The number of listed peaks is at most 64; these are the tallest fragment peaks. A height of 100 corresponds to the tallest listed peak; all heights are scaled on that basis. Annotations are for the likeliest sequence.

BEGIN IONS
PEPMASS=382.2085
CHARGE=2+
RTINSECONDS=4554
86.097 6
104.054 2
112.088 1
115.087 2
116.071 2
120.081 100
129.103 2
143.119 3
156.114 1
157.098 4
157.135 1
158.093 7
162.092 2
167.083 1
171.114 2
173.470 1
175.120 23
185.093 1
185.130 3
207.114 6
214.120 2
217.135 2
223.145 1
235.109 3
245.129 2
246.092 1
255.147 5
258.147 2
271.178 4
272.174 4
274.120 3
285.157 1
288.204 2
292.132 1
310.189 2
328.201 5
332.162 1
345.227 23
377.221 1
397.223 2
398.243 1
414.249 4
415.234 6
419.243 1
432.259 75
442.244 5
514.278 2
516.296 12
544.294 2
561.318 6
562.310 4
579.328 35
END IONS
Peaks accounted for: 175.12 (y1 +R) | 345.23 (y3 +LG) | 432.26 (y4 +S) | 579.33 (y5 +F) | 185.09 (b2 +SP) | 332.16 (b3 +F) | 158.09 (y1-NH3) | 328.20 (y3-NH3) | 414.25 (y4-H2O) | 415.23 (y4-NH3) | 561.32 (y5-H2O) | 167.08 (b2-H2O) | 157.10 (a2) | 143.12 (internal LG-CO) | 171.11 (internal LG) | 207.11 (internal FS-CO) | 217.14 (internal PF-CO) | 235.11 (internal FS) | 245.13 (internal PF) | 258.15 (internal SLG) | 86.10 (Imm-L/I) | 112.09 (Imm-R-NH3) | 120.08 (Imm-F)
Sequence: SPFSLGR, probability 0.80; or SPFSGLR, probability 0.10
Two adjacent residues could be the other way round.

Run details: The biological material was derived from Sus scrofa. Experimental condition: material: vocal fold; treatment: decellularized. The proteins were cleaved with trypsin. The experiment used Orbitrap Fusion as its mass spectrometer.